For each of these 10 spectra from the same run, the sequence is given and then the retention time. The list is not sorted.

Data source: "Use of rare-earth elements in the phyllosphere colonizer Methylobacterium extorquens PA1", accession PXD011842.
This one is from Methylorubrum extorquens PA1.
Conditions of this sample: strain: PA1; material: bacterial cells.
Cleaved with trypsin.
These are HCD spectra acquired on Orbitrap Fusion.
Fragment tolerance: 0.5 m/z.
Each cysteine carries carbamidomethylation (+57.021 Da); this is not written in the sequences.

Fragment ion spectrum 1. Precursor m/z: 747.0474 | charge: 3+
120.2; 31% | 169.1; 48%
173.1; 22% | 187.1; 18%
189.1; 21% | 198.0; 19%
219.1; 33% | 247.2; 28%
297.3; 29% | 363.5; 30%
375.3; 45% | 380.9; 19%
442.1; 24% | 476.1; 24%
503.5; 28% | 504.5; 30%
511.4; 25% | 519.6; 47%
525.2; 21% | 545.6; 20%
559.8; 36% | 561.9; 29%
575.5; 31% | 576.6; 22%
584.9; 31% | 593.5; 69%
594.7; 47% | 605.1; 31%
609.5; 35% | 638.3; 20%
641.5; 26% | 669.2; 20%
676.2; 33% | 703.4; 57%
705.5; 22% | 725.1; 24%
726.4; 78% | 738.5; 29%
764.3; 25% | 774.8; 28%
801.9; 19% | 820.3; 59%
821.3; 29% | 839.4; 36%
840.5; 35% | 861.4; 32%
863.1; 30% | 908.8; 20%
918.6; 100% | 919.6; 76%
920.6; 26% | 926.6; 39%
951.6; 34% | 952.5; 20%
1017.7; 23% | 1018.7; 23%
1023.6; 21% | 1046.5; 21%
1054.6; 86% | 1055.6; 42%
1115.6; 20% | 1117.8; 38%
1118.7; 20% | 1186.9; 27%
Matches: {"[Gln->pyro-Glu]-QIERTDLSQPAVGSAQAESIR": 0.99}
Ion assignments:
- y3, 375.3
- y4, 504.5
- y5, 575.5
- y12²⁺, 593.5
- y6, 703.4
- b6, 726.4
- b7, 839.4
- y8, 861.4
- y9, 918.6
- b8, 926.6
- y10, 1017.7
- b9, 1054.6
- b9 isotope, 1055.6
RT: 58.1 min

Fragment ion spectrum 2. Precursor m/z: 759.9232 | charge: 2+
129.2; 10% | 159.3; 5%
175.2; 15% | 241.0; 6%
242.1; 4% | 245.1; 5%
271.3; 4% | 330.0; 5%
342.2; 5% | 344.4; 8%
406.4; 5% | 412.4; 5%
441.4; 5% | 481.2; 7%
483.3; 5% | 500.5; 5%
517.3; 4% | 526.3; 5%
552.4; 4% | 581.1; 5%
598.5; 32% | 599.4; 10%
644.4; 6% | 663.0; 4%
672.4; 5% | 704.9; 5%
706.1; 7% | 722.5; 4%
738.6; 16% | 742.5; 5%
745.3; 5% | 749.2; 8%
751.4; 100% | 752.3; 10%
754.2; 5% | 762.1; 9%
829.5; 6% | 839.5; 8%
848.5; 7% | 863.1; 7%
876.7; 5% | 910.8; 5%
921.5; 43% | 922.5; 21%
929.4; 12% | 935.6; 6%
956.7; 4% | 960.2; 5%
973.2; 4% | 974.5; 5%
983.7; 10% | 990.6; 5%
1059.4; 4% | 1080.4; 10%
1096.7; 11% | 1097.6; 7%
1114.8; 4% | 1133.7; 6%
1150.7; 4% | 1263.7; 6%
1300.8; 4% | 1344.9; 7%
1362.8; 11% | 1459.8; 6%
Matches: {"RVLNDIQSGIFTR": 0.99}
Ion assignments:
- a1, 129.2
- y1, 175.2
- y3-NH3, 406.4
- b4, 483.3
- b5, 598.5
- b5 isotope, 599.4
- b7, 839.5
- y8, 921.5
- y8 isotope, 922.5
- b9, 983.7
- b10, 1096.7
- b10 isotope, 1097.6
- y10, 1150.7
- y11, 1263.7
- y12, 1362.8
RT: 51.6 min

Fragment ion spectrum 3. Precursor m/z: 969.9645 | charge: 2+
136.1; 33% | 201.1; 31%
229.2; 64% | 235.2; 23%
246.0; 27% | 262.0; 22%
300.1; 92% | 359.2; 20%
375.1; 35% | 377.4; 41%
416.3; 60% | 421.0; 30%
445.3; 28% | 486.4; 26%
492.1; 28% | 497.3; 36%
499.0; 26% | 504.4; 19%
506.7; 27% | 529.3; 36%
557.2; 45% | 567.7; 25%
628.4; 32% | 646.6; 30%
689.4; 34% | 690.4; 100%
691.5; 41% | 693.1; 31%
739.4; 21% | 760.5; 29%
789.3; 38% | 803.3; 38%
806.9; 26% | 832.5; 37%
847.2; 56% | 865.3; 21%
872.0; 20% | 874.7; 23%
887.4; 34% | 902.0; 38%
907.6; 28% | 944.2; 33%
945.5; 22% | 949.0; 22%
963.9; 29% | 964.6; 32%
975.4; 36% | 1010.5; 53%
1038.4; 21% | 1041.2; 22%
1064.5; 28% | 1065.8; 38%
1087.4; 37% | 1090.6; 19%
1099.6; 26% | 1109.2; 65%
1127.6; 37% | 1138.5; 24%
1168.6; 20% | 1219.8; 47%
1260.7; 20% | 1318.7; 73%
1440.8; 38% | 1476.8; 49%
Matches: {"VEAYGTVDETNACIGLAR": 0.99}
Ion assignments:
- Imm-Y, 136.1
- a2, 201.1
- b2, 229.2
- y2, 246.0
- b3, 300.1
- y3, 359.2
- y4, 416.3
- b4-H2O, 445.3
- a5, 492.1
- y5, 529.3
- y6, 689.4
- y7, 760.5
- y8, 874.7
- b9, 964.6
- y9, 975.4
- y11, 1219.8
- y12, 1318.7
- y14, 1476.8
RT: 58.4 min

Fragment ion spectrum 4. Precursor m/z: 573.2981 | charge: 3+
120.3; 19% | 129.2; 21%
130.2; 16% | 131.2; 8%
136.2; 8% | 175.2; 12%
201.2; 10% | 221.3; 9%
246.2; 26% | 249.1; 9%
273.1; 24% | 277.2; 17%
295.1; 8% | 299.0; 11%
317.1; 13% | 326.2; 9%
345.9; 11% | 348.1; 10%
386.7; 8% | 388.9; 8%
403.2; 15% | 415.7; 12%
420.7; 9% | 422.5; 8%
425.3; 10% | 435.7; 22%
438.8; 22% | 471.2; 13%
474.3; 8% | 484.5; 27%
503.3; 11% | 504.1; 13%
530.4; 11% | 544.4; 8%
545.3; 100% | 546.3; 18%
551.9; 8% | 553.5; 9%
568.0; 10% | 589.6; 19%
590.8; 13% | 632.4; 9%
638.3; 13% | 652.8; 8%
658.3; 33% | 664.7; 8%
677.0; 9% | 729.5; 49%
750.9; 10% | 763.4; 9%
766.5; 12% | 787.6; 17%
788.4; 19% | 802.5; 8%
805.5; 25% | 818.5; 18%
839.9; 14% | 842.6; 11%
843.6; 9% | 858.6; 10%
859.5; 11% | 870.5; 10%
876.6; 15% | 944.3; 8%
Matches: {"FEALTNEALALPSDAR": 0.99}
Ion assignments:
- y1, 175.2
- y2, 246.2
- a2, 249.1
- b2, 277.2
- b3, 348.1
- b8²⁺, 438.8
- y5, 545.3
- y5 isotope, 546.3
- y6, 658.3
- y7, 729.5
- b7-NH3, 788.4
- b7, 805.5
- y8, 842.6
RT: 71.6 min

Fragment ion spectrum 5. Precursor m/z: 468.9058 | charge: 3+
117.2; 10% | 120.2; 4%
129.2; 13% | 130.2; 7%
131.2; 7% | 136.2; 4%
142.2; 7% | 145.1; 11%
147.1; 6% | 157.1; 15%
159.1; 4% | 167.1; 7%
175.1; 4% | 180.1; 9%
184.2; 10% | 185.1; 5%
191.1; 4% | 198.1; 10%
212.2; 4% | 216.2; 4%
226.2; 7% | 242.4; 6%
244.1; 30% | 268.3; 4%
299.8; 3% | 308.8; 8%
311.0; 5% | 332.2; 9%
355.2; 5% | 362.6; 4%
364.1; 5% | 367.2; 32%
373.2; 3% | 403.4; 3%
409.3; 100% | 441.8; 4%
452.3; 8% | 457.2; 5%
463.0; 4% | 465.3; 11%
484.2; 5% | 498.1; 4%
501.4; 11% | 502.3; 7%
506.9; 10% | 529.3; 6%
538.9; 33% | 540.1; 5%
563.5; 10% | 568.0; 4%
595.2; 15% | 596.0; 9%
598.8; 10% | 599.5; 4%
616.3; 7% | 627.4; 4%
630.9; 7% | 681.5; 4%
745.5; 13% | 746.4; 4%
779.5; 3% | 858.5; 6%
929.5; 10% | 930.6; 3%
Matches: {"GSALM[Oxidation]ALEDKEPK": 0.99}
Ion assignments:
- a2, 117.2
- y1-H2O, 129.2
- b2, 145.1
- y1, 147.1
- b3-H2O, 198.1
- b3, 216.2
- y2-H2O, 226.2
- y2, 244.1
- y3-H2O, 355.2
- y8²⁺, 465.3
- y4, 501.4
- y9²⁺, 538.9
- y10²⁺, 595.2
- y5, 616.3
- y11²⁺, 630.9
- y6, 745.5
- y6 isotope, 746.4
- y7, 858.5
- y8, 929.5
- y8 isotope, 930.6
RT: 40.1 min

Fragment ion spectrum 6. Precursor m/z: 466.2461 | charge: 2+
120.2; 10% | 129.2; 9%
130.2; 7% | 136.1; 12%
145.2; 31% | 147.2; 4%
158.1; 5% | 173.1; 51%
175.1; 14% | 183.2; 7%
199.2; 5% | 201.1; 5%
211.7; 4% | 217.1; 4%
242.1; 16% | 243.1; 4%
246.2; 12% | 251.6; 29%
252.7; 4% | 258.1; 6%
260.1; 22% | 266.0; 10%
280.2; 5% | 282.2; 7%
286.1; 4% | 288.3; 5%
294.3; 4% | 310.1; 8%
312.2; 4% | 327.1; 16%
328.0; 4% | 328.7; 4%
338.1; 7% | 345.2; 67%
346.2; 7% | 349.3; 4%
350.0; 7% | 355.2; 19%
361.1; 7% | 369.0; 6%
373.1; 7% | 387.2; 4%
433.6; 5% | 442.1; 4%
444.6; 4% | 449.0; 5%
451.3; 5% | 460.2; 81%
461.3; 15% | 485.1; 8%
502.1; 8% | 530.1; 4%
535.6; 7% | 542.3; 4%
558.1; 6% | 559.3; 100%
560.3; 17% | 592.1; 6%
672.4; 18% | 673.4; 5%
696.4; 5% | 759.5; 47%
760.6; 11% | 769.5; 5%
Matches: {"GTTLSPEAR": 0.98}
Ion assignments:
- y1-NH3, 158.1
- y1, 175.1
- b3-H2O, 242.1
- y2, 246.2
- b3, 260.1
- y5²⁺, 280.2
- b4-H2O, 355.2
- b4, 373.1
- b5-H2O, 442.1
- b5, 460.2
- b5 isotope, 461.3
- y5-NH3, 542.3
- y5, 559.3
- y5 isotope, 560.3
- y6, 672.4
- y6 isotope, 673.4
RT: 62.6 min

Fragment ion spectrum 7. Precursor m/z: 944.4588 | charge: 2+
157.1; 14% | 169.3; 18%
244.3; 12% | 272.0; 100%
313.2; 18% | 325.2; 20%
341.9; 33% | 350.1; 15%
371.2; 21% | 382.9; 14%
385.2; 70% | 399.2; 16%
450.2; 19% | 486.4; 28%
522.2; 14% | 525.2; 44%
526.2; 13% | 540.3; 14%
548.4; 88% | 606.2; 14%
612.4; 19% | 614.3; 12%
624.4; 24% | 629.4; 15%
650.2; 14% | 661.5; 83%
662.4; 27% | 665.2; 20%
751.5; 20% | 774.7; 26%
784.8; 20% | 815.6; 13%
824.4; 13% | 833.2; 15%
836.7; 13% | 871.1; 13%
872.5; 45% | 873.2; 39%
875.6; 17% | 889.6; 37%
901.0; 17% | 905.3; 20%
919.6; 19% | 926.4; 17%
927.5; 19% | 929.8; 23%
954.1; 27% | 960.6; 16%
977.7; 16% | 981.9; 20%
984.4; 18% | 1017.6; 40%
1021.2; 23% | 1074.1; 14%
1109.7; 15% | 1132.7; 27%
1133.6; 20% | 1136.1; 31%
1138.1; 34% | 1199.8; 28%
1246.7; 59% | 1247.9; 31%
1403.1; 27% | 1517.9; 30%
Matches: {"SGPEDGVNDGADIIYLPR": 0.99}
Ion assignments:
- b4, 371.2
- y3, 385.2
- b5, 486.4
- b6-H2O, 525.2
- b6-H2O isotope, 526.2
- y4, 548.4
- a7, 614.3
- b7-H2O, 624.4
- y5, 661.5
- y5 isotope, 662.4
- y6, 774.7
- y16²⁺, 872.5
- y7, 889.6
- y17²⁺, 901.0
- y8, 960.6
- y9, 1017.6
- y10, 1132.7
- y10 isotope, 1133.6
- y11, 1246.7
- y11 isotope, 1247.9
- y14, 1517.9
RT: 73.2 min

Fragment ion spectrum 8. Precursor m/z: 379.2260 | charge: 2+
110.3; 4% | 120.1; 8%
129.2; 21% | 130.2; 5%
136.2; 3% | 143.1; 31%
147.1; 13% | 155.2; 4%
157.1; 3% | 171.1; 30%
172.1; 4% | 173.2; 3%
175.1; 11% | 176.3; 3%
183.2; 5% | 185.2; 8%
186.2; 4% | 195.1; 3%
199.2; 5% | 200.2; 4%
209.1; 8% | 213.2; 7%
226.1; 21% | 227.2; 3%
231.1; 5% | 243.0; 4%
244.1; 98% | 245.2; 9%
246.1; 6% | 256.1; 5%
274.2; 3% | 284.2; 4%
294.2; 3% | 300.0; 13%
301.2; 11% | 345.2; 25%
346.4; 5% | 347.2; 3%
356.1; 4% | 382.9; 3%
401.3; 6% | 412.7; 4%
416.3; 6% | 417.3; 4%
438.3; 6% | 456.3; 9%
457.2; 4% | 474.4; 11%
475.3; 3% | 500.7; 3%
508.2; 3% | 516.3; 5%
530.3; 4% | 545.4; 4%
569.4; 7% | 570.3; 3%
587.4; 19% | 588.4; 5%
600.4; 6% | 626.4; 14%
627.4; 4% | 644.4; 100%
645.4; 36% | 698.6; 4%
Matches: {"IGLETPK": 0.99}
Ion assignments:
- y1-H2O, 129.2
- a2, 143.1
- y1, 147.1
- b2, 171.1
- y2-H2O, 226.1
- y2, 244.1
- b3, 284.2
- y3, 345.2
- y4-H2O, 456.3
- y4, 474.4
- y4 isotope, 475.3
- y5-H2O, 569.4
- y5, 587.4
- y5 isotope, 588.4
- y6-H2O, 626.4
- y6, 644.4
- y6 isotope, 645.4
RT: 30.0 min

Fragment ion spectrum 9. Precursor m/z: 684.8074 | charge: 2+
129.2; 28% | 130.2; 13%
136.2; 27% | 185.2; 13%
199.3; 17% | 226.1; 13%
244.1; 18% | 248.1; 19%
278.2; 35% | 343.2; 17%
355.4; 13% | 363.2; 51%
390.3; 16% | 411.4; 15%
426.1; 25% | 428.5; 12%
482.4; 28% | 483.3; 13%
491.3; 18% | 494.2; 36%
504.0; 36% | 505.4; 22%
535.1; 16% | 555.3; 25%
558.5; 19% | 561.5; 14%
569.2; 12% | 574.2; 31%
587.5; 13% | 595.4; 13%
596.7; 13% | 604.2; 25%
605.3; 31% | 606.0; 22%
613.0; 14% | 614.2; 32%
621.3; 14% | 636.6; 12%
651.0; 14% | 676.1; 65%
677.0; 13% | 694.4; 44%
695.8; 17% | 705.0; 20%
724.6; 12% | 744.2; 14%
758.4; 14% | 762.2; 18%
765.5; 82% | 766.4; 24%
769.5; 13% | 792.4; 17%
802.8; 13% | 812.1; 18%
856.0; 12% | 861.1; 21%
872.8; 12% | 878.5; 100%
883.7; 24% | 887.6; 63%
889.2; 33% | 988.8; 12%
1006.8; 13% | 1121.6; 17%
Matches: {"CSDKLAAEMMGR": 0.99}
Ion assignments:
- b2, 248.1
- b3 or y3, 363.2
- b4, 491.3
- y4, 494.2
- y9²⁺ or b9²⁺, 504.0
- y10²⁺, 561.5
- b5, 604.2
- precursor-H2O²⁺, 676.1
- y6, 694.4
- y7, 765.5
- y7 isotope, 766.4
- y8, 878.5
- y10, 1121.6
RT: 35.7 min

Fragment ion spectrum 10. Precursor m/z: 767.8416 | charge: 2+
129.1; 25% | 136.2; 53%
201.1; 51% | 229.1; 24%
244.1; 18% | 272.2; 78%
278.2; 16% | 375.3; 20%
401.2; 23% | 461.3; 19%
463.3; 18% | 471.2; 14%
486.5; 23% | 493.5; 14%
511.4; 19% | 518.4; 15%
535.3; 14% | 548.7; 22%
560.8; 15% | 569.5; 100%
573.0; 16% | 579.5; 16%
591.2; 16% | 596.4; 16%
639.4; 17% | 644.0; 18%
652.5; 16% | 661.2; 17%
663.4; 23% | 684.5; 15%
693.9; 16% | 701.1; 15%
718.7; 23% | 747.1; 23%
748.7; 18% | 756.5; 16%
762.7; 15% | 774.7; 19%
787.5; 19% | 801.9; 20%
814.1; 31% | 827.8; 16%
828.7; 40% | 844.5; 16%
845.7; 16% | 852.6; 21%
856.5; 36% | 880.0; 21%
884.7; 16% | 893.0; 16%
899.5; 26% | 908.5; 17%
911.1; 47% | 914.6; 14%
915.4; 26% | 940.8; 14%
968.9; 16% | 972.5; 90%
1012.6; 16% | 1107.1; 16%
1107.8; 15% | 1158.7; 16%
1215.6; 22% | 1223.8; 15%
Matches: {"VGYGWGACDPAEPR": 0.99}
Ion assignments:
- a2, 129.1
- Imm-Y, 136.2
- y2, 272.2
- y3, 401.2
- a5, 535.3
- y5, 569.5
- a7, 663.4
- y6, 684.5
- y7, 844.5
- y8, 915.4
- y9, 972.5
- y10, 1158.7
- y11, 1215.6
RT: 51.4 min